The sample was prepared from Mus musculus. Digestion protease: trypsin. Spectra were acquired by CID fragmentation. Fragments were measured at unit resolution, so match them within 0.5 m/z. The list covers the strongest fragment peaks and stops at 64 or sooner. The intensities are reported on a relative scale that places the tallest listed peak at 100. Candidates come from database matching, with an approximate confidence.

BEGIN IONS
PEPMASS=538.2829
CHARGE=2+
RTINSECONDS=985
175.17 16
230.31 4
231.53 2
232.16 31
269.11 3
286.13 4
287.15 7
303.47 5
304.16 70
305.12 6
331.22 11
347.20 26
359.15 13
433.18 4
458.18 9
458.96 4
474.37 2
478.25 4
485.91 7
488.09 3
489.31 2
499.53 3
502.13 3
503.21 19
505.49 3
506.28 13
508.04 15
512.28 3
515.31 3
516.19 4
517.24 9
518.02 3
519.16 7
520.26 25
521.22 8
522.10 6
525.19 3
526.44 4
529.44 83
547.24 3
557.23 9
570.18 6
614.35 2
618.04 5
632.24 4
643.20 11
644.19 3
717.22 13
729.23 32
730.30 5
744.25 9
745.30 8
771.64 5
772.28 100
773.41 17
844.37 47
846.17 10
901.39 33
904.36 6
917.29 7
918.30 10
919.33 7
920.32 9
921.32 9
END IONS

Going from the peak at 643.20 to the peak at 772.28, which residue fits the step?
The gap amounts to 129.08; the matching residue is glutamate (E) at residue mass 129.04.

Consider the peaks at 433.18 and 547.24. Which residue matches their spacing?
Gap 114.06: asparagine (N), residue mass 114.04.

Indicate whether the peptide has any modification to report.
Yes. On the peptide: a TMT 6/10/11-plex tag on the N-terminus.

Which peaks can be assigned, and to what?
175.17 → y_1
304.16 → y_2
433.18 → y_3
547.24 → y_4
717.22 → y_6
359.15 → b_1
458.18 → b_2
643.20 → b_4
772.28 → b_5
901.39 → b_6
286.13 → y_2-H2O
287.15 → y_2-NH3
331.22 → a_1
529.44 → precursor-H2O(2+)
644.19 → b_4 isotope
773.41 → b_5 isotope

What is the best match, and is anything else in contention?
1) (tmt)-EVANEER	98%

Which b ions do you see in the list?
b1, b2, b4, b5 and b6.

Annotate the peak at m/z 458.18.
The peak at m/z 458.18 is assigned to b_2, which represents the first 2 residues (EV), charge 1+.

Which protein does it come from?
Rho guanine nucleotide exchange factor 28 (Arhgef28, P97433), residues 1142 to 1148.